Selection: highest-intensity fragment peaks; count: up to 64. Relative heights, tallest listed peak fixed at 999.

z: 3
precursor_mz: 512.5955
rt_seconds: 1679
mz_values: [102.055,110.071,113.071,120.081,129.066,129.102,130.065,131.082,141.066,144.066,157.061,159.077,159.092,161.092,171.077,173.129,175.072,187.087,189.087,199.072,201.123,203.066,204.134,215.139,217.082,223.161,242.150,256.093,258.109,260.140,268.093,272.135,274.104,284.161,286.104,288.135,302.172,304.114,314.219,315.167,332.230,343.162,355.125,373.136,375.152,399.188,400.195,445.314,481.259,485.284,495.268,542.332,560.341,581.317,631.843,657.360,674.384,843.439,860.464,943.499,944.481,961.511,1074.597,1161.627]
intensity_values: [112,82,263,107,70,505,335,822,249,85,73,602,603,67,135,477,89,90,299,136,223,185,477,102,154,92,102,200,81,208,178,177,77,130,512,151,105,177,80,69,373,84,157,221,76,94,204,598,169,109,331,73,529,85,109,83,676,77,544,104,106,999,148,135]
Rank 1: ASDTSITWNN[Deamidated]LKGK
Probability: 0.98
Modified residues: deamidation on N10
Formula: C66H106N18O24
Precursor error: +1.3 ppm
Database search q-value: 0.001
Observed mass: 1534.765 Da
Peak identities:
129.102	y1-18
131.082	a2
141.066	b2-18
159.077	b2
159.092	imm W
161.092	int TS-28
171.077	int TS-18
173.129	int SI-28
175.072	int SD-28
189.087	int TS
199.072	int DT-18
201.123	int SI
203.066	int SD
204.134	y2
215.139	int IT
217.082	int DT
223.161	y4^2+
256.093	b3-18
260.140	int TW-28
274.104	b3
284.161	int TSI-18
286.104	int SDT-18
288.135	int TW
302.172	int TSI
304.114	int SDT
314.219	y3-18
332.230	y3
343.162	int NN[Deamidated]L
375.152	b4
445.314	y4
481.259	y8^2+
560.341	y5
581.317	y10^2+
631.843	y11^2+
657.360	y6-17
674.384	y6
843.439	y7-17
860.464	y7
943.499	y8-18
944.481	y8-17
961.511	y8
1074.597	y9
1161.627	y10

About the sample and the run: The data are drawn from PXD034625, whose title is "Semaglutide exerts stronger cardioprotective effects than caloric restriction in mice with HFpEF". organism=Mus musculus. The enzyme used for digestion was trypsin. Fragmentation was done with HCD.